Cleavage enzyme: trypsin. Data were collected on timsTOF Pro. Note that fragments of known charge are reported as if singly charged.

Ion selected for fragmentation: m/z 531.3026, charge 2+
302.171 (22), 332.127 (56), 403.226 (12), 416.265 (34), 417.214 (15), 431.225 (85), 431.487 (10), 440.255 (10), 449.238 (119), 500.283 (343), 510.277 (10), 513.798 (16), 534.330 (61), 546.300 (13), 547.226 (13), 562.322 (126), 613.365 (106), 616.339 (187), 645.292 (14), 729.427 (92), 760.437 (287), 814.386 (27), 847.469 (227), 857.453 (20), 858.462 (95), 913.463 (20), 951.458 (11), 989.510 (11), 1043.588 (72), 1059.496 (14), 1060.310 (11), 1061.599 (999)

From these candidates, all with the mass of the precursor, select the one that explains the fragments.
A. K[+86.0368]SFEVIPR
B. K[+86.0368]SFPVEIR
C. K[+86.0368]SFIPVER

Answer: C

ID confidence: highly likely
Marked peaks: b2+ (302.17), y3+ (403.23), b3-H2O+ (431.23), b3+ (449.24), y4+ (500.28), a4+ (534.33), b4+ (562.32), y5+ (613.37), y6+ (760.44), y7+ (847.47), prec+ (1061.60)